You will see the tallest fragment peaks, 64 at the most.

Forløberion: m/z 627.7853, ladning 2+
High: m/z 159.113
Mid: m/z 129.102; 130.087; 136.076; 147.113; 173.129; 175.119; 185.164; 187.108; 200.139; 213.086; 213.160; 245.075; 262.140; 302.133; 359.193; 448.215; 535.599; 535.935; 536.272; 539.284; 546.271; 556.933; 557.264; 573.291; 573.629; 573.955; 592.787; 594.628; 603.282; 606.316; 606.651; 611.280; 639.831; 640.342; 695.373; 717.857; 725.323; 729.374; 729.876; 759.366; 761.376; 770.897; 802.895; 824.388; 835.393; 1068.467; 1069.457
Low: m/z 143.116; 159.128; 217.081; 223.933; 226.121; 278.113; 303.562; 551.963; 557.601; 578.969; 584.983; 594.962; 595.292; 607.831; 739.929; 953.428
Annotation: 147.113 = y_1 +K, 262.140 = y_2 +D, 448.215 = y_3 +W, 611.280 = y_4 +Y, 725.323 = y_5 +N, 824.388 = y_6 +V, 953.428 = y_7 +E, 1068.467 = y_8 +D, 187.108 = b_2 +SV, 302.133 = b_3 +D, 129.102 = y_1-H2O, 130.087 = y_1-NH3, 159.113 = a_2, 136.076 = immonium Y
Call: SVDEVNYWDK (0.99)
Modified residues: none; Molecular formula: C56H79N13O20; Calculated mass: 1253.5564 Da; Intensity explained: 40%; Protein match: 2-oxoisovalerate dehydrogenase subunit alpha, mitochondrial (BCKDHA, P11178); Protein's organism: Bos taurus; Order taken from the database: S1-V2

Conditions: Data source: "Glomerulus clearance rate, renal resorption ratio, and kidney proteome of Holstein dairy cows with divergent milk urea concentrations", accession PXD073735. The sample comes from Bos taurus. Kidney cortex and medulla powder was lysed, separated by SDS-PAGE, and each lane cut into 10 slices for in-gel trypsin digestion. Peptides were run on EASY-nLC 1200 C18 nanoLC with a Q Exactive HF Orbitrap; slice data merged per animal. Sample details: strain: German Holstein; material: kidney cortex and medulla; medium: total mixed ration, 15% crude protein. The digest was prepared with trypsin. Instrument used: Q Exactive HF.